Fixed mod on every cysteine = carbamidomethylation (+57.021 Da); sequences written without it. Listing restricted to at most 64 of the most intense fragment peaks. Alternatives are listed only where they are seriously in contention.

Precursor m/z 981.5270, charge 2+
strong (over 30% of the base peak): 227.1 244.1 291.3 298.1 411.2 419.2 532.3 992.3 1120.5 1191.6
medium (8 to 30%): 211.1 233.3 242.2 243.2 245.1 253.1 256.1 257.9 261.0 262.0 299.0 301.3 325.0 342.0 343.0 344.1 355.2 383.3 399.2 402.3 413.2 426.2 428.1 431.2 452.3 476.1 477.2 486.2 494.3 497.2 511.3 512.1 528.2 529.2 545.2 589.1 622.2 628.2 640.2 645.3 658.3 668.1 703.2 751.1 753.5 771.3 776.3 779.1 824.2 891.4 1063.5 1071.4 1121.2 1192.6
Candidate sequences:
1. ALILQTMAGATDMLLQSGK (very high, 99%)
Modified residues: none | Calculated monoisotopic mass: 1961.0326 Da | Precursor mass error: +3.5 ppm | Share of listed intensity explained: 42% | Bonds covered: 12 of 18 | Source protein: Pyrroline-5-carboxylate reductase 2 (proI, P54552) | Taxon: Bacillus subtilis | Precursor neutral mass: 1961.039 Da
Identified fragments: 291.3 [y3+]; 298.1 [b3+]; 383.3 [a4+]; 411.2 [b4+]; 419.2 [y4+]; 511.3 [a5+]; 532.3 [y5+]; 622.2 [b6-H2O+]; 640.2 [b6+]; 645.3 [y6+]; 771.3 [b7+]; 776.3 [y7+ or y15++]; 891.4 [y8+]; 992.3 [y9+]; 1063.5 [y10+]; 1120.5 [y11+]; 1191.6 [y12+]; 1192.6 [y12+ iso1]

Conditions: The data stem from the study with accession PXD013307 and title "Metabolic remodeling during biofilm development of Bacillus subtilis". The specimen is from Bacillus subtilis subsp. subtilis NCIB 3610 = ATCC 6051 = DSM 10. Sample details: strain: NCIB 3610; material: pellicle biofilm cells; time: 28 h. The digest was prepared with trypsin. Method used for fragmentation: HCD. Fragment tolerance: 0.5 m/z.